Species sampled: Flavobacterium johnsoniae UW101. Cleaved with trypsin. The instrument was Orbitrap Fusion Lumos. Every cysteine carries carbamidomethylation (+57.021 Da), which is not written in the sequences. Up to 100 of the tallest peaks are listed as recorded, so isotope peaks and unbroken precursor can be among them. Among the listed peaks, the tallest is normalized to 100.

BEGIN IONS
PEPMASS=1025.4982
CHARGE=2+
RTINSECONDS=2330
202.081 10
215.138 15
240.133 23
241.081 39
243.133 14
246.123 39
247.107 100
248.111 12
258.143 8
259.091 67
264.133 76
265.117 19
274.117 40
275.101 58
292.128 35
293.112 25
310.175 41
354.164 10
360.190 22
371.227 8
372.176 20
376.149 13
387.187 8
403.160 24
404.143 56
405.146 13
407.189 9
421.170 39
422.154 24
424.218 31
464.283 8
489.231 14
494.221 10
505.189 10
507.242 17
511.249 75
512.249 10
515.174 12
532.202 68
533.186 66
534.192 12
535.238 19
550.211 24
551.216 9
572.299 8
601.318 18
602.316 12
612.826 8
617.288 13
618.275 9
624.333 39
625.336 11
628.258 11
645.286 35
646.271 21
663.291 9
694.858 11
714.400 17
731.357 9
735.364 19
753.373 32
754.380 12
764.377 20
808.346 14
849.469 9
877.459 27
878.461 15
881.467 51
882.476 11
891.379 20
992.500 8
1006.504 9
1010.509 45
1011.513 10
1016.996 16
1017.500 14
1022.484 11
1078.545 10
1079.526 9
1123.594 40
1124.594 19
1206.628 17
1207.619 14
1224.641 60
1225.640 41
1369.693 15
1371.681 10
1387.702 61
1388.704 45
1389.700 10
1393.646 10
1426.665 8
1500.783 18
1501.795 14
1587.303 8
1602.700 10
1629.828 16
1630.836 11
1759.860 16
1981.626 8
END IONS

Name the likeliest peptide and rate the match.
QYEELYTLEKEISNYK - confident

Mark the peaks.
mz,ion
202.081,int. SN
215.138,int. TL
240.133,int. EK-H2O
241.081,int. EE-H2O
243.133,int. EL
247.107,int. YT-H2O
248.111,int. YT-H2O iso1
258.143,int. EK
259.091,int. EE
264.133,a2
265.117,int. YT
274.117,b2-H2O
275.101,b2-NH3
292.128,b2
293.112,int. YE
310.175,y2
354.164,int. EEL-H2O
371.227,int. LEK
372.176,int. EEL
387.187,int. EKE
403.160,b3-H2O
404.143,b3-NH3
405.146,b3-NH3 iso1
407.189,y3-NH3
421.170,b3
422.154,int. YEE
424.218,y3
494.221,y4-NH3
507.242,int. ELYT
511.249,y4
512.249,y4 iso1
532.202,b4-H2O
533.186,b4-NH3
534.192,b4-NH3 iso1
535.238,int. YEEL
550.211,b4
551.216,b4 iso1
612.826,y10^2
624.333,y5
625.336,y5 iso1
645.286,b5-H2O
646.271,b5-NH3
663.291,b5
735.364,y6-H2O
753.373,y6
754.380,y6 iso1
808.346,b6-H2O
881.467,y7
882.476,y7 iso1
992.500,y8-H2O
1010.509,y8
1011.513,y8 iso1
1022.484,b8-H2O
1123.594,y9
1124.594,y9 iso1
1206.628,y10-H2O
1224.641,y10
1225.640,y10 iso1
1369.693,y11-H2O
1387.702,y11
1388.704,y11 iso1
1389.700,y11 iso2
1426.665,b11
1500.783,y12
1501.795,y12 iso1
1629.828,y13
1630.836,y13 iso1

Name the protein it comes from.
Carbamoyl-phosphate synthase, large subunit (carB, A5FNT7), residues 464 to 479.

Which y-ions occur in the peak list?
y2, y3, y4, y5, y6, y7, y8, y9, y10, y11, y12 and y13.